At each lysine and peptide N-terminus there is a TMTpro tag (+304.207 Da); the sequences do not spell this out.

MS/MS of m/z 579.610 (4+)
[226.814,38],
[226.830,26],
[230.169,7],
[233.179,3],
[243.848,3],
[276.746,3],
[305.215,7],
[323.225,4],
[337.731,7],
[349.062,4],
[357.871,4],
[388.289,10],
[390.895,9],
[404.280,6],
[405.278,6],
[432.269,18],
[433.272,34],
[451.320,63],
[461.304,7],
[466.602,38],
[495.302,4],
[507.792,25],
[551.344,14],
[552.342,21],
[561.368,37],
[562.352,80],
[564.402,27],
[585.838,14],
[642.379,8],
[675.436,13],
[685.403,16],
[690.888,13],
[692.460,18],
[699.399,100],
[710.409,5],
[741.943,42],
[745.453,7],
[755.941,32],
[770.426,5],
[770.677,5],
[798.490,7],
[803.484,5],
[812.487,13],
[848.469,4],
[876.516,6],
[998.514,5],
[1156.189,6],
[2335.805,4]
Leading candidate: RRPANDGVINLIQIK
ID confidence: 99%
Mods: only the fixed ones
Theoretical neutral mass: 2314.4094 Da
Intensity explained: 47%
Backbone bonds with an ion: 9 of 14
Protein: Putative pilus assembly transmembrane protein (PilQ, Q6MRH2)
Species: Bdellovibrio bacteriovorus
Measured neutral mass: 2314.411 Da
Residues the ladder does not order: R1-D6
Ion assignments: b10 2+ 699.399, y1 451.320, b10 3+ 466.602, b11 2+ 755.941, y2 564.402, b6 2+ 507.792, y3 692.460, b8 2+ 585.838, y3-NH3 675.436, b12 2+ 812.487, b10-NH3 2+ 690.888, b8 3+ 390.895, b9 2+ 642.379, whole tag 305.215, b13 2+ 876.516, b12-H2O 2+ 803.484, b7 3+ 357.871

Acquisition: Species: Bdellovibrio bacteriovorus HD100. Sample details: strain: HD100 and K-12 MG1655; material: cell pellet; genotype: wild type; medium: Ca/HEPES buffer. The digestion used trypsin. Instrument for these spectra: Orbitrap Fusion Lumos.